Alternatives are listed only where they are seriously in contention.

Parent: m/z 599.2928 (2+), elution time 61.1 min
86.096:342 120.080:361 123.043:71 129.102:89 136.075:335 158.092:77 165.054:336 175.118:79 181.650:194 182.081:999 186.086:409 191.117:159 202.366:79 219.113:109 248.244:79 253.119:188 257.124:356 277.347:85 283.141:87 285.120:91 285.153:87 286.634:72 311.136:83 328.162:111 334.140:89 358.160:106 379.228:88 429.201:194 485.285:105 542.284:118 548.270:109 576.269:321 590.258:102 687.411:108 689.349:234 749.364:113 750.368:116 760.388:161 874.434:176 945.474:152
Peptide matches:
1. FADELIANAAY	near certain
Modifications: none
Formula: C55H80N12O18
Precursor error: -0.3 ppm
Backbone bonds with an ion: 8 of 10
Specificity: one end was not made by the enzyme
Ion assignments: y1 at 182.081; y2 at 253.119; b2 at 219.113; b3 at 334.140; b5 at 576.269; b6 at 689.349; b7 at 760.388; b8 at 874.434; b9 at 945.474; a2 at 191.117; a5 at 548.270; internal-AN-CO at 158.092; internal-AN at 186.086; internal-ANA at 257.124; internal-ANAA at 328.162; internal-DEL at 358.160; internal-ADEL at 429.201; L/I immonium at 86.096; F immonium at 120.080; Y immonium at 136.075

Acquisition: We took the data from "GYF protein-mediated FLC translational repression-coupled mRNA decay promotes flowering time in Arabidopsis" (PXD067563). Species of origin: Arabidopsis thaliana. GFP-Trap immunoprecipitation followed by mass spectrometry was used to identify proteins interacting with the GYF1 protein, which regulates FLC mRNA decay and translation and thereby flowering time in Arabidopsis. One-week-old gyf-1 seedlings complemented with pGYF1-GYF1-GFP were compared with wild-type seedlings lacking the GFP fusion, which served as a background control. The digest was prepared with trypsin. Fragmentation was carried out by HCD, with Orbitrap Eclipse as the instrument.